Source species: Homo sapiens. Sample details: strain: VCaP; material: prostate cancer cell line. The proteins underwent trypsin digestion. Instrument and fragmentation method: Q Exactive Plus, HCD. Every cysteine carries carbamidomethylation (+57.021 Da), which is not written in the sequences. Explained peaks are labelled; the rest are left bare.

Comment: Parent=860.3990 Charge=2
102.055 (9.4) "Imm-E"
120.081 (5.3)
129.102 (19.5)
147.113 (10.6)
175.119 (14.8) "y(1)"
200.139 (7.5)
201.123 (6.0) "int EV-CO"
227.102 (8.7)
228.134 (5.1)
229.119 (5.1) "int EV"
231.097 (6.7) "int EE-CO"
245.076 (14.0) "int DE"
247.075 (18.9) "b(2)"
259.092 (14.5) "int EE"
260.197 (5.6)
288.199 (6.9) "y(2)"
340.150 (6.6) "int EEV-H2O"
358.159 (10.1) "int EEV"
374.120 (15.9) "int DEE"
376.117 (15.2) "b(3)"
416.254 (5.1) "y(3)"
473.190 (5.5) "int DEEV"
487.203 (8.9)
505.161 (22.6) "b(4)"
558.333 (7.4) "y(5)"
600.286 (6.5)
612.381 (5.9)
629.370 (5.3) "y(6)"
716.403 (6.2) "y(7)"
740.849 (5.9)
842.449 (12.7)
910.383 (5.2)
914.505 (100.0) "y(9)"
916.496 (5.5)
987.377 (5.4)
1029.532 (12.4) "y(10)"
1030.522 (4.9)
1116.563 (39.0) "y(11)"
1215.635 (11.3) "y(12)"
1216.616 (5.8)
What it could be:
1) MDEEVSDPTSAAAQLR - 0.99
Modifications: none
Formula: C69H114N20O29S
Precursor error: +3.1 ppm
Intensity explained: 74%
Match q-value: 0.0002
Source protein: UV-stimulated scaffold protein A (UVSSA, Q2YD98)
Taxon: Homo sapiens
Neutral mass: 1718.783 Da
Order not shown by the fragments: M1-D2, P8-T9